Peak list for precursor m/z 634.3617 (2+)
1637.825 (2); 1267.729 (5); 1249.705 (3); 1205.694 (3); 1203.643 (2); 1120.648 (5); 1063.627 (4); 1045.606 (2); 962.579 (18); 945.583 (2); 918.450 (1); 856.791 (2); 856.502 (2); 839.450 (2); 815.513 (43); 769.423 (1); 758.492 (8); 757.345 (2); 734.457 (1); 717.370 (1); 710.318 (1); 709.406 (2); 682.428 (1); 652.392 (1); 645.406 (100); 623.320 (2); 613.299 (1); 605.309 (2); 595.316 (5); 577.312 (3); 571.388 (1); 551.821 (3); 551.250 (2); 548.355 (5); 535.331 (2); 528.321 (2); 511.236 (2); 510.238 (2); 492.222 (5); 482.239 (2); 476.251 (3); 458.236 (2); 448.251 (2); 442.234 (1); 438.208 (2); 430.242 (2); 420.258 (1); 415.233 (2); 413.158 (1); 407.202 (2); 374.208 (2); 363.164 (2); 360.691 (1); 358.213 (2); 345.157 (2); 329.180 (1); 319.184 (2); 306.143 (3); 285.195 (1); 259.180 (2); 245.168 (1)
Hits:
1. FSQFIDVKRK [high, 90%]
Intensity explained: 47%
Backbone bonds with an ion: 4 of 9
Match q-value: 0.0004
Protein match: Ceramide synthase 5 (Cers5, Q9D6K9)
Protein positions: 203-212
Peak annotations:
345.157  b3-H2O
363.164  b3
476.251  int SQFI
482.239  a4
492.222  b4-H2O
510.238  b4
551.821  y9-H2O^2+
605.309  b5-H2O
623.320  b5
645.406  y5
758.492  y6
1120.648  y9

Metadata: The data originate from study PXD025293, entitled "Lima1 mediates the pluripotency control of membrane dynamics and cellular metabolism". Species: Mus musculus. Sample conditions: treatment: proximity-dependent biotinylation of Lima1 interactors; extract: anti-biotin antibody enrichment of biotinylated peptides. Digestion protease: trypsin. Acquired on timsTOF Pro. Charge deconvolution was applied to those fragments whose charge was readable.